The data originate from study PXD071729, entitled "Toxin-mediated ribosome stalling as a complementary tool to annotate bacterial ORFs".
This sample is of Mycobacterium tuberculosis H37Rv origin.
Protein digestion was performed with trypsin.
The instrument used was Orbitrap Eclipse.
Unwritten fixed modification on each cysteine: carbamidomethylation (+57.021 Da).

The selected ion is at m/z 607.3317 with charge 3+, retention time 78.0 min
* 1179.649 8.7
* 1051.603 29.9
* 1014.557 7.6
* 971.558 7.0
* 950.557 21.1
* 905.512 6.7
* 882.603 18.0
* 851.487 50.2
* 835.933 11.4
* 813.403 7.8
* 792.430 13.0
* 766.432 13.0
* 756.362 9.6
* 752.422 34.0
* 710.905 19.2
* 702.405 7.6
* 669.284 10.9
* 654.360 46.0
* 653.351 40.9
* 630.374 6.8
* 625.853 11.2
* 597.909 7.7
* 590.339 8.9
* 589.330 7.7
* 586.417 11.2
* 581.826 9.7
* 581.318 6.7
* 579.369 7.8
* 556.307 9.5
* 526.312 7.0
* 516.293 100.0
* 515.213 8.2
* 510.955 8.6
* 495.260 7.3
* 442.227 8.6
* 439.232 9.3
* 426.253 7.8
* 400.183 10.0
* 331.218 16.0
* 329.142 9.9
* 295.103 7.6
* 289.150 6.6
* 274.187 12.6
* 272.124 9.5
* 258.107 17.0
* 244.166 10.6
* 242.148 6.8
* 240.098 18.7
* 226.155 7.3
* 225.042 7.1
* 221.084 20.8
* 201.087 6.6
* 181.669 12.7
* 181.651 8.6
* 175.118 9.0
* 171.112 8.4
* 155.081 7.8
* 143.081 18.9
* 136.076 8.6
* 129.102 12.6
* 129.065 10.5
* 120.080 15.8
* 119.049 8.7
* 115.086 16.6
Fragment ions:
516.293 y4
851.487 y7
654.360 y12 2+
653.351 y5
752.422 y6
1051.603 y9
950.557 y8
710.905 y13 2+
143.081 b2
240.098 internal EQ-H2O
258.107 internal EQ
115.086 a2
120.080 imm. F
625.853 y11 2+
129.065 internal GA
400.183 b4
581.826 y10-NH3 2+
272.124 b3
175.118 y1
590.339 y10 2+
442.227 internal AEQL
171.112 internal LG
495.260 b5-H2O
242.148 internal QL
201.087 internal AE
Top hit: AAEQLGAQTVVVHPPFR
How sure: almost certain
Mods: none
Elemental formula: C82H130N24O23
Monoisotopic mass: 1818.9741 Da
Protein: Uncharacterized protein Rv0498 (Rv0498, P9WKU1)
Location: 90-106
Protein's organism: Mycobacterium tuberculosis
Neutral mass: 1818.973 Da